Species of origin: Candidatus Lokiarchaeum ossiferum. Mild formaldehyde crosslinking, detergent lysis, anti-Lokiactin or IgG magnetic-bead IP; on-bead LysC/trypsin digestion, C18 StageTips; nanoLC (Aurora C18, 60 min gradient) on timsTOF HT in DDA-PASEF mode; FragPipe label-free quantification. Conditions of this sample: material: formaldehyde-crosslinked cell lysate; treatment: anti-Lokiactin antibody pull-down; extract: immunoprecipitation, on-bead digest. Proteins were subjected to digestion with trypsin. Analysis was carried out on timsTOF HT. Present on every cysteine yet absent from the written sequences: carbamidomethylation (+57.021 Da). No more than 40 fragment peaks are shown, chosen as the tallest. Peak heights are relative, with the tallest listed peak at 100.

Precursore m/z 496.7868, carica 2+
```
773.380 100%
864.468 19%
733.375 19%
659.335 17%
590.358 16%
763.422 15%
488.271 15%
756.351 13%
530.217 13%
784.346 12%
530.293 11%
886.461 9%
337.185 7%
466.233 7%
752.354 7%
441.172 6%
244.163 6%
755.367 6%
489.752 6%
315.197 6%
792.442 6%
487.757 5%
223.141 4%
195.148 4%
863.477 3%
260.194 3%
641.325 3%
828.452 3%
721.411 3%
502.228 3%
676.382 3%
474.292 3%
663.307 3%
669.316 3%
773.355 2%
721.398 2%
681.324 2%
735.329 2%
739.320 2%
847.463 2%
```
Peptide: KTSTTVDLK [0.99]
Monoisotopic mass: 991.5550 Da
Mass error: +4.1 ppm
Cleavages seen: 5 of 8
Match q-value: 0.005
Neutral mass: 991.559 Da
Peptide ends: one end was not made by the enzyme
Peaks accounted for: y2 (260.19), y4 (474.29), p-17^2 (488.27), y6 (676.38), b7 (733.38), y7 (763.42), b8-18 (828.45), y8 (864.47)